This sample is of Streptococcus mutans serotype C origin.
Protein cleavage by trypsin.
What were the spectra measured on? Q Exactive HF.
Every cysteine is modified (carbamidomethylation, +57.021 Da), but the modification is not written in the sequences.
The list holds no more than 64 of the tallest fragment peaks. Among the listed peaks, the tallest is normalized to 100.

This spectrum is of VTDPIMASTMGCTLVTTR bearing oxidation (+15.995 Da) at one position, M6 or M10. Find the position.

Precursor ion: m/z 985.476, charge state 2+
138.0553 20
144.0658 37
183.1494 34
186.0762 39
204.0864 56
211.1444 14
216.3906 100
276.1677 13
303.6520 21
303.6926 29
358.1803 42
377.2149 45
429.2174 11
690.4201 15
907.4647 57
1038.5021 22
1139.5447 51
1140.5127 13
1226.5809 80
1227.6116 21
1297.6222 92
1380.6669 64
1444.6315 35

Localized to M6: VTDPIM(+15.99)ASTMGCTLVTTR. On the basis of y10 at 1139.5447, y11 at 1226.5809 and y12 at 1297.6222, the site that fits is M6, not M10.

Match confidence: high, 99%
Peak labels:
183.1494 → int. PI-CO
211.1444 → int. PI
276.1677 → y2
358.1803 → int. PIM(+15.99)
377.2149 → y3
429.2174 → int. PIM(+15.99)A
690.4201 → y6
907.4647 → y8
1038.5021 → y9
1139.5447 → y10
1226.5809 → y11
1297.6222 → y12
1380.6669 → y13-CH4SO
1444.6315 → y13